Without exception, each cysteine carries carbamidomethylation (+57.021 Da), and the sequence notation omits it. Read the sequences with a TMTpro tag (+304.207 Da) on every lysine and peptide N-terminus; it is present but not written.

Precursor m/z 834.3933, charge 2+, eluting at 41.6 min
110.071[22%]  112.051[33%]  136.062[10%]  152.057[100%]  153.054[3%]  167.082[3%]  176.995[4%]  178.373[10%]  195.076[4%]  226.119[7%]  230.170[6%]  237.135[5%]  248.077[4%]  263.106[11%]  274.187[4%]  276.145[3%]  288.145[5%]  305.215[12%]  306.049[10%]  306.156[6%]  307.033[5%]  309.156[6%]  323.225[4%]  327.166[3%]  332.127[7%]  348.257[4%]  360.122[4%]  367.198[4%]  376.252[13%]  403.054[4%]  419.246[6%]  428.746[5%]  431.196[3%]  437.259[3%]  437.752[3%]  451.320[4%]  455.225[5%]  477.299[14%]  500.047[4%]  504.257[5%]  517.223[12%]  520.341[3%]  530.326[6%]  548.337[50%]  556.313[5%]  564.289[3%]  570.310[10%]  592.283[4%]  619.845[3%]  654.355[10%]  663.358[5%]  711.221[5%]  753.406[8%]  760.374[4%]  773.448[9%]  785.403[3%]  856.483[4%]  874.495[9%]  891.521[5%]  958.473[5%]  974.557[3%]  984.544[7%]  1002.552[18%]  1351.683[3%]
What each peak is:
263.106 y2+ +P(+15.99)M
376.252 b1+ +A
477.299 b2+ +T
548.337 b3+ +A
773.448 b5+ +PQ
874.495 b6+ +T
1002.552 b7+ +Q
570.310 b8++ +H
619.845 b9++ +V
332.127 y3-H3PO4+
431.196 y4-H3PO4+
530.326 b3-H2O+
856.483 b6-H2O+
984.544 b7-H2O+
654.355 b10-H3PO4++
348.257 a1+
520.341 a3+
974.557 a7+
785.403 parent-H3PO4++
309.156 internal PQT-H2O
327.166 internal PQT
455.225 internal PQTQ
592.283 internal PQTQH
110.071 imm H
305.215 whole tag
Possible sequences:
  ATAPQTQHVS(+79.97)P(+15.99)M - moderate
  ATAPQTQHVS(+79.97)PM(+15.99) - very low
Localization is not certain.
From protein: Elongation factor 1-delta (Eef1d, P57776); Species: Mus musculus; Measured neutral mass: 1666.772 Da

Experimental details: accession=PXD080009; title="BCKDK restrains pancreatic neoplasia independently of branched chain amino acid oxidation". Sample origin: Mus musculus. Sample conditions: material: pancreas tissue; extract: phosphopeptide enrichment (Fe-NTA). Enzymatic digestion was performed using trypsin. Acquired on Orbitrap Fusion Lumos with HCD.